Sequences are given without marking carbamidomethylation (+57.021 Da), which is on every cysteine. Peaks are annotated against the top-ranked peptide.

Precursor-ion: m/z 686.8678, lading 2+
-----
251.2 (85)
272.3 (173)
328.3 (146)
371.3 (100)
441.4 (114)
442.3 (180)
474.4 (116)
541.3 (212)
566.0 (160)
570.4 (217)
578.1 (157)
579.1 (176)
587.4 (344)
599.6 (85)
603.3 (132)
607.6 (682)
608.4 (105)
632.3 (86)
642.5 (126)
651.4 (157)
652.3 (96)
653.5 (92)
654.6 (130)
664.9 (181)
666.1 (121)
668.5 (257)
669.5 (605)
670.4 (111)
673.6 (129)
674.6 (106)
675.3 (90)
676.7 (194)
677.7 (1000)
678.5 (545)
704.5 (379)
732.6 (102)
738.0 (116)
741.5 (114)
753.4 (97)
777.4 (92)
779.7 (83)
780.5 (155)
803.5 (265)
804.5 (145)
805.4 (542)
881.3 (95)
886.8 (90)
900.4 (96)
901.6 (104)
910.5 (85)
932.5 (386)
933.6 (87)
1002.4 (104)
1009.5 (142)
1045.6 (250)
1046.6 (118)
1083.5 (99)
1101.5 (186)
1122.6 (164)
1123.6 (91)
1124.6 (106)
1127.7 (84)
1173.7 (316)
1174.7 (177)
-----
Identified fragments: 328.3 is b3, 441.4 is b4, 474.4 is y4, 570.4 is b5, 587.4 is y10^2, 603.3 is y5, 651.4 is b6-H2O or y11^2, 669.5 is b6, 670.4 is b6 M+1, 677.7 is parent-H2O^2, 704.5 is y6, 753.4 is b7-NH3, 803.5 is y7, 804.5 is y7 M+1, 932.5 is y8, 933.6 is y8 M+1, 1045.6 is y9, 1046.6 is y9 M+1, 1127.7 is b10, 1173.7 is y10, 1174.7 is y10 M+1
What it could be:
1) AQQLEVTEVEVK (confidence 99%)
Mods: none
Chemical formula: C59H101N15O22
Precursor mass error: -2.6 ppm
Residues whose order the peaks leave open: A1-Q2, V9-E10, V11-K12

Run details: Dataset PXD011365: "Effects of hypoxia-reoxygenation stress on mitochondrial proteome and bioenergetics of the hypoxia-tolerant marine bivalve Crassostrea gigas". The sample was prepared from Magallana gigas. Conditions of this sample: material: gill mitochondria; extract: phosphoprotein-enriched mitochondrial proteins. Proteins were subjected to digestion with trypsin. Precursors were fragmented using CID. Low-resolution MS/MS; allow 0.5 m/z on fragment masses.